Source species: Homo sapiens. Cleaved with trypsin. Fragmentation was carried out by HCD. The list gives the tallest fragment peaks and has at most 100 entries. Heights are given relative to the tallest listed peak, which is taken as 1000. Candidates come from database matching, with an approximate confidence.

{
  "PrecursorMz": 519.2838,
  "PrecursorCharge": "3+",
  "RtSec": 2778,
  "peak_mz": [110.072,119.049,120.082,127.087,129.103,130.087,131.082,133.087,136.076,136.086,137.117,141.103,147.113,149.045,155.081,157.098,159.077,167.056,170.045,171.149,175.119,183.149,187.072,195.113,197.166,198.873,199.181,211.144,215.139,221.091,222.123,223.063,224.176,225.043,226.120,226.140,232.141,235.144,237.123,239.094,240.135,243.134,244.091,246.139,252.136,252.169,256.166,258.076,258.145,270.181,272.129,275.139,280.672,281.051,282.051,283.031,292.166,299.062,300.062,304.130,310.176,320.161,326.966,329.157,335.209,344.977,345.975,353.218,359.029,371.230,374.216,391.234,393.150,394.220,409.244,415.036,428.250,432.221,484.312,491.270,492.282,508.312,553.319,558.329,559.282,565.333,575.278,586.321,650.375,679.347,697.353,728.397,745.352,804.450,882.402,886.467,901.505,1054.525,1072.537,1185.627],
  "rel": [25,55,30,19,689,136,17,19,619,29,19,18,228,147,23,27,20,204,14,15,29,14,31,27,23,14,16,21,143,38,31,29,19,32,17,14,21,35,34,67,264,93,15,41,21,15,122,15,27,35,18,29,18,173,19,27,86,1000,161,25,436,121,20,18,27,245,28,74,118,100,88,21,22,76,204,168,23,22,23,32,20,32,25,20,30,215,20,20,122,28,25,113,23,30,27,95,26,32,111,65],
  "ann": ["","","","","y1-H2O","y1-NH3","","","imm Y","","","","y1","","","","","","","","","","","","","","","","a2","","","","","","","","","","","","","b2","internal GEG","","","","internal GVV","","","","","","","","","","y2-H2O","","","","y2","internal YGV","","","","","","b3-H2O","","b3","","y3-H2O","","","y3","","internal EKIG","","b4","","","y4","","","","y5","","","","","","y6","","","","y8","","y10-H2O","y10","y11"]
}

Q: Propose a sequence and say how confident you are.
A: IEKIGEGTYGVVYK
Confidence in the match: confident, 99%
Not ruled out: n/a

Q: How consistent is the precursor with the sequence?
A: Compared with the calculated m/z (519.2837), the error amounts to +0.1 ppm.

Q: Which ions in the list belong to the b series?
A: b2, b3 and b4.

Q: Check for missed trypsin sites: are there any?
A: n = 1; after K3.